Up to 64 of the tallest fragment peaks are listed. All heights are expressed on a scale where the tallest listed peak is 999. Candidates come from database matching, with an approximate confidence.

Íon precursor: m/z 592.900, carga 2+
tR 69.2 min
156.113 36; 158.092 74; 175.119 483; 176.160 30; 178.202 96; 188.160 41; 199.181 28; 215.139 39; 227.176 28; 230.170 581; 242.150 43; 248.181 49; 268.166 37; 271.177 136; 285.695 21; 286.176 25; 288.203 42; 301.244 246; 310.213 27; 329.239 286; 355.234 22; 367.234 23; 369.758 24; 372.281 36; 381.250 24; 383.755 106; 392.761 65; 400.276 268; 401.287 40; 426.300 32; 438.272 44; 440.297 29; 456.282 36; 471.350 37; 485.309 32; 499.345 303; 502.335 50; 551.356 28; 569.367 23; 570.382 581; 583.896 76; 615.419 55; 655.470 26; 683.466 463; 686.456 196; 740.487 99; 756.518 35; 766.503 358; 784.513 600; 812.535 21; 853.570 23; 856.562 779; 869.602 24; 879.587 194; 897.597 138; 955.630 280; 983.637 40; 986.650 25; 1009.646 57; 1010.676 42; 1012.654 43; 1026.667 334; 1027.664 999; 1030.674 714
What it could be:
1) (tmt)-VAVALTLLR (0.99)
Intensity explained: 66%
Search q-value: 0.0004
Precursor neutral mass: 1183.785 Da
Fragment assignments: y1-NH3 = 158.092 | y1 = 175.119 | int(LL-CO) = 199.181 | int(LT) = 215.139 | int(LL) = 227.176 | intact tag = 230.170 | int(AVA) = 242.150 | int(ALT-H2O) = 268.166 | y2-NH3 = 271.177 | int(ALT) = 286.176 | y2 = 288.203 | a1 = 301.244 | b1 = 329.239 | int(AVAL) = 355.234 | a2 = 372.281 | b2 = 400.276 | y3 = 401.287 | a3 = 471.350 | y4-NH3 = 485.309 | b3 = 499.345 | y4 = 502.335 | b4 = 570.382 | precursor-H2O++ = 583.896 | y5 = 615.419 | a5 = 655.470 | b5 = 683.466 | y6 = 686.456 | a6 = 756.518 | b6-H2O = 766.503 | b6 = 784.513 | y8 = 856.562 | a7 = 869.602 | b7-H2O = 879.587 | b7 = 897.597 | b8 = 1010.676

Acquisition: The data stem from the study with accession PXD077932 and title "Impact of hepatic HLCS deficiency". Derived from Mus musculus. Peptides were produced with trypsin as the protease. Tandem mass spectra were obtained on Orbitrap Fusion Lumos by means of HCD fragmentation.